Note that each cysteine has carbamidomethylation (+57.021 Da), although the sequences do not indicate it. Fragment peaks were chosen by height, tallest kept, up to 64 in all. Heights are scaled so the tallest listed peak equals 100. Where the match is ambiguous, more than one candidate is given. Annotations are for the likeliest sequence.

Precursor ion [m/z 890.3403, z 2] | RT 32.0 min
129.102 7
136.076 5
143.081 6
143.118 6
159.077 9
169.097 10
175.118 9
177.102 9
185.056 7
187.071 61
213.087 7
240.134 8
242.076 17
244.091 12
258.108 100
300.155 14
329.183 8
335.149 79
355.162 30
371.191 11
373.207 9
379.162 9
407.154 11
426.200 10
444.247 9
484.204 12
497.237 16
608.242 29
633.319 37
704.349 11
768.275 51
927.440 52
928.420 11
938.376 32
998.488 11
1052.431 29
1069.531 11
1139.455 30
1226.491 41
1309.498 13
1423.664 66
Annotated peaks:
175.118: y1
185.056: b2-H2O
242.076: b3-H2O
335.149: y2
379.162: a4
407.154: b4
608.242: y5
768.275: y6
938.376: y8
1052.431: y9
1139.455: y10
1226.491: y11
Ranking:
1. DSGFM(ox)SSNGLCTGDCR	very strong, 99%
Precursor error: +0.1 ppm
Intensity explained: 38%
Bond coverage: 9 of 15
From protein: Uncharacterized protein (PANT1444_LOCUS11136, A0A7S0HM44)
Neutral mass: 1778.666 Da

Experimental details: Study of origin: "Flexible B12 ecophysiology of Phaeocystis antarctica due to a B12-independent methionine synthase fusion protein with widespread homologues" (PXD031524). Source organism: Phaeocystis antarctica. Proteins were subjected to digestion with trypsin. The spectra were recorded on Q Exactive.